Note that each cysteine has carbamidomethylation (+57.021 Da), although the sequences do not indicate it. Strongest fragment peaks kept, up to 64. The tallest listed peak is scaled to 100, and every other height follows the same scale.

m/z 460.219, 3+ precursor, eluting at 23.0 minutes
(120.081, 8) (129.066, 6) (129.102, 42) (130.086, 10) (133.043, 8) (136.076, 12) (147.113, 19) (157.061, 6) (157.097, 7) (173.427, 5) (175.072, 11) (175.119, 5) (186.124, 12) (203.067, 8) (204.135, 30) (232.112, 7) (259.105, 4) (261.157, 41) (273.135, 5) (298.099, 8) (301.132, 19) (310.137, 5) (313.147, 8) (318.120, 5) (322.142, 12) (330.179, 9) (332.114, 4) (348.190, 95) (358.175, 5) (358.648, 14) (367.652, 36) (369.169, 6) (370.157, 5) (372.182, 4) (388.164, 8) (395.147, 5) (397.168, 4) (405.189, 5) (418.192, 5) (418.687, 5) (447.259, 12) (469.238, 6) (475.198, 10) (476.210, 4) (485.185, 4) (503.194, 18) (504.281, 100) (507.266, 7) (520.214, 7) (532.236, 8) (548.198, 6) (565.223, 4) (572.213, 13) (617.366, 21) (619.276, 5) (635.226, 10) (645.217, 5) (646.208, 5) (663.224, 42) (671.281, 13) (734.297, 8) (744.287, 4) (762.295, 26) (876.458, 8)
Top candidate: N[Deamidated]SYHCVIGVSGGK (confident)
Chemical formula: C58H91N17O20S
Calculated mass: 1377.6347 Da
Protein: N-acetyl sugar amidotransferase (HMPREF0397_1941, D5RFF6)
Position in protein: 58-70
Peak labels: 504.281 is y6 | 348.190 is y4 | 129.102 is y1-H2O | 663.224 is b5 | 261.157 is y3 | 204.135 is y2 | 762.295 is b6 | 617.366 is y7 | 147.113 is y1 | 301.132 is int YH | 503.194 is b4 | 447.259 is y5 | 186.124 is y2-H2O | 136.076 is Imm-Y | 175.072 is a2 | 475.198 is a4 | 635.226 is a5 | 130.086 is y1-NH3 | 330.179 is y4-H2O | 876.458 is y9 | 298.099 is int HC | 133.043 is Imm-C(cam) | 388.164 is int SYH | 734.297 is a6 | 203.067 is b2 | 157.097 is int GV | 507.266 is y10²⁺ | 548.198 is int SYHC | 645.217 is b5-H2O | 273.135 is int YH-CO | 332.114 is b5²⁺ | 485.185 is b4-H2O | 744.287 is b6-H2O | 397.168 is int HCV

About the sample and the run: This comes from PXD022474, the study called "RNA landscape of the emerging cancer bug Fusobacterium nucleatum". Biological source: Fusobacterium nucleatum subsp. nucleatum ATCC 23726. Sample details: strain: ATCC 23726. The digestion used trypsin. Instrument: Orbitrap Fusion, HCD.